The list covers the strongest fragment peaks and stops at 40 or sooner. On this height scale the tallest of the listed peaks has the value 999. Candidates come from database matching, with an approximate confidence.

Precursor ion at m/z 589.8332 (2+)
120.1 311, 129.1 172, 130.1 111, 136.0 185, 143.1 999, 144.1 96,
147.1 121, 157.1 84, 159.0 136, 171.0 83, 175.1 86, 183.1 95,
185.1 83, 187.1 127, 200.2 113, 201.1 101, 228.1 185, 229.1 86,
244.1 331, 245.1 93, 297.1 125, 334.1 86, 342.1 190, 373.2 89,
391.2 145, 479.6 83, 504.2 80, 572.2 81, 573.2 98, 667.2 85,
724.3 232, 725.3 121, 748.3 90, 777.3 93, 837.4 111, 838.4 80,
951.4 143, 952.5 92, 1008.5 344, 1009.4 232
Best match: [Carbamidomethyl]-IGNIGYLFPK
Reliability: fairly high
Modified residues: carbamidomethylation on the N-terminus
Precursor mass error: +2.0 ppm
Backbone bonds with an ion: 9 of 9
Measured neutral mass: 1177.652 Da
Stretches of unproven order: none
Explained peaks: {"143.1": "a1", "1008.5": "y9", "244.1": "y2", "120.1": "Imm-F", "724.3": "y6", "1009.4": "y9 iso1", "342.1": "b3", "136.0": "Imm-Y", "228.1": "b2", "129.1": "y1-18", "391.2": "y3", "951.4": "y8", "147.1": "y1", "725.3": "y6 iso1", "200.2": "a2", "837.4": "y7", "952.5": "y8 iso1", "373.2": "y3-18", "334.1": "y5^2+", "667.2": "y5", "171.0": "b1", "504.2": "y4"}

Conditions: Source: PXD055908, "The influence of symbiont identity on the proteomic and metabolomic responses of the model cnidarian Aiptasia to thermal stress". The analysed material came from Exaiptasia diaphana. The sample: material: host tissue fraction (symbionts removed). Digestion of the proteins employed trypsin. Instrument: Orbitrap Fusion Lumos, HCD. Fragments were measured at unit resolution, so match them within 0.5 m/z.